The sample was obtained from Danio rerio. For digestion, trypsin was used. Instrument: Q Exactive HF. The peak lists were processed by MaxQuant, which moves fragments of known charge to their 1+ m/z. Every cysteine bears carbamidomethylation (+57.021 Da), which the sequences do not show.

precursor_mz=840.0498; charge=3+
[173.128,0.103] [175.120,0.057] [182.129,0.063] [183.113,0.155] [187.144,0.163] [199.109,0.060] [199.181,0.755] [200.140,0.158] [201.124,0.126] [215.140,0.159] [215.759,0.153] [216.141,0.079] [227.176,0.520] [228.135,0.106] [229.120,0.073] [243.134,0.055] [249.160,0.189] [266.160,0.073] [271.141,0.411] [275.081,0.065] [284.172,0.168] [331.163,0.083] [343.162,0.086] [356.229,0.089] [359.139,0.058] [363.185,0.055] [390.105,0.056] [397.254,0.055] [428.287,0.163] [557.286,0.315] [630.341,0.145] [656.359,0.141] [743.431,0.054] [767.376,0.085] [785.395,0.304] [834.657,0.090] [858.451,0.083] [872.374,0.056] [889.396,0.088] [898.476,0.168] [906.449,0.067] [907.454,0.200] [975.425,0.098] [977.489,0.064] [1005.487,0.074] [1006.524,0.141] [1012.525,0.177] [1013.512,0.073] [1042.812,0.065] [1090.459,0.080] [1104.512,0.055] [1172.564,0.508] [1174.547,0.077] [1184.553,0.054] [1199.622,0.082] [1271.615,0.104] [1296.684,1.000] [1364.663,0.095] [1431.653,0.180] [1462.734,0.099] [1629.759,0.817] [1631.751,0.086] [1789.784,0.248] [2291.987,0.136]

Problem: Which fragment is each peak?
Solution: y2 (284.172) | y3 (397.254) | y4 (557.286) | y5 (656.359) | y6 (785.395) | y7 (898.476) | y8 (1012.525) | y9 (1172.564) | y10 (1271.615) | y11 (1431.653) | y13 (1629.759) | y14 (1789.784) | y15++ (975.425) | y18 (2291.987) | b2 (227.176) | b7 (889.396) | y2-H2O (266.160) | y6-H2O (767.376) | b7-NH3 (872.374) | a2 (199.181) | int. PT (199.109) | int. NL-CO (200.140) | int. ID-CO (201.124) | int. LE-CO (215.140) | int. NL (228.135) | int. ID (229.120) | int. LE (243.134) | int. NC (275.081) | int. IDN (343.162) | int. CPT (359.139) | int. DNC (390.105)

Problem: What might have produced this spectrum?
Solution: LIIDNCCPTCVCNLEVCIHK
Confidence: 0.99
Not ruled out: nothing close